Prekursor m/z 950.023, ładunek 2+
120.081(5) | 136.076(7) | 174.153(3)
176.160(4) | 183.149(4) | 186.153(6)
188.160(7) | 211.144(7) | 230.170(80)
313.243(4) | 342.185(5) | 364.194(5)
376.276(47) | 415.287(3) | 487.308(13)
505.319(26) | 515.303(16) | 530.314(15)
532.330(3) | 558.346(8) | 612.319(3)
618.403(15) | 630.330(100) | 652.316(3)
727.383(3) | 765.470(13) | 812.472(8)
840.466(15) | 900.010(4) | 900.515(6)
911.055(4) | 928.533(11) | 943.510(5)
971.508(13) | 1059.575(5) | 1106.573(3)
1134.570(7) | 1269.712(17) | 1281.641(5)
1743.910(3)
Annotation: 376.276 -> y1+ +K(+229.16); 505.319 -> y2+ +E; 618.403 -> y3+ +I; 765.470 -> y4+ +F; 928.533 -> y5+ +Y; 1059.575 -> y6+ +M; 1269.712 -> y8+ +PL; 515.303 -> b2+ +(+229.16)-GK(+100.02); 630.330 -> b3+ +D; 727.383 -> b4+ +P; 840.466 -> b5+ +L; 971.508 -> b6+ +M; 1134.570 -> b7+ +Y; 1281.641 -> b8+ +F; 612.319 -> b3-H2O+; 487.308 -> a2+; 812.472 -> a5+; 943.510 -> a6+; 1106.573 -> a7+; 183.149 -> internal PL-CO; 211.144 -> internal PL; 342.185 -> internal PLM; 652.316 -> internal PLMYF; 120.081 -> imm(F); 136.076 -> imm(Y); 230.170 -> tag ion
Peptide call: (+229.16)-GK(+100.02)DPLMYFIEK(+229.16)
How sure: probable
Other possibilities: none
Molecular formula: C83[13C]8H141N15[15N]2O24S | Monoisotopic mass: 1898.0265 Da | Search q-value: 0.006 | Species: Mus musculus | Precursor neutral mass: 1898.031 Da | Residues the ladder does not order: G1-K2

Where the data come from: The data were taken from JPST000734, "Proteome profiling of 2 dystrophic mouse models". Species sampled: Mus musculus. Conditions of this sample: strain: C57BL/6 background; material: tibialis anterior muscle; health: mixed: healthy and Duchenne muscular dystrophy models; time: 16 weeks of age; multiplexed genotypes: wild type, mdx, mdx52 (3 mice each); fraction: IEF fraction 24. Protein cleavage by trypsin. Instrument: Q Exactive; fragmentation: HCD.